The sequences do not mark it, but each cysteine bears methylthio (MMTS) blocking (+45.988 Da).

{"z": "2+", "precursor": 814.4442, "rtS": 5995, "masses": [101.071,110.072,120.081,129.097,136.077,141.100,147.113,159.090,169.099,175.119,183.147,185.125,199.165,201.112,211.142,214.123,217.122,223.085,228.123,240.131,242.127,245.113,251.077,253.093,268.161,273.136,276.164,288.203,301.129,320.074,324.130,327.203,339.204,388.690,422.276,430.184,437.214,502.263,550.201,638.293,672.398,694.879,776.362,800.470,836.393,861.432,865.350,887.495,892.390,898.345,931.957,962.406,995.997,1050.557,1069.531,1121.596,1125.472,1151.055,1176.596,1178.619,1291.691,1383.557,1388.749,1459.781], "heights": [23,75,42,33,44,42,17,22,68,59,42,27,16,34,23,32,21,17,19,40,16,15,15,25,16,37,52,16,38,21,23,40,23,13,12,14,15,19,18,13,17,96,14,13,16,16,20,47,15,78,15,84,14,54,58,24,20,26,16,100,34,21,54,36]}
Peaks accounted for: 175.12 = y1 | 672.40 = y6 | 800.47 = y7 | 887.50 = y8 | 1050.56 = y9 | 1121.60 = y10 | 1178.62 = y11 | 1291.69 = y12 | 1388.75 = y13 | 694.88 = y13++ | 1459.78 = y14 | 169.10 = b2 | 240.13 = b3 | 141.10 = a2 | 339.20 = internal APLG | 502.26 = internal PLGAY | 101.07 = Imm-Q | 136.08 = Imm-Y
Suggested sequence: APAPLGAYSQAVLVDR - 99%
Molecular formula: C73H118N20O22 | Precursor mass error: +0.5 ppm | Intensity explained: 39% | Cleavages seen: 10 of 15 | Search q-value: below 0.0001 | Protein match: Reactive intermediate imine deaminase A homolog (RIDA, A0A8V0YC17) | Residues the ladder does not order: A1-P2, A11-D15

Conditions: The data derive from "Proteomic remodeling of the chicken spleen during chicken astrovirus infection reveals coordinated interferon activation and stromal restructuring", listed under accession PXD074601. Sample organism: Gallus gallus. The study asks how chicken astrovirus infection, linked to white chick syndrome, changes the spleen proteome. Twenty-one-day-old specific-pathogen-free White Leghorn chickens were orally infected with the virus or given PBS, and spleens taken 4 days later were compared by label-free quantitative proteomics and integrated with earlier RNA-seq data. Conditions of this sample: strain: specific-pathogen-free White Leghorn; material: spleen; time: 4 days post-infection. Digested with trypsin. MS/MS acquired on Q Exactive.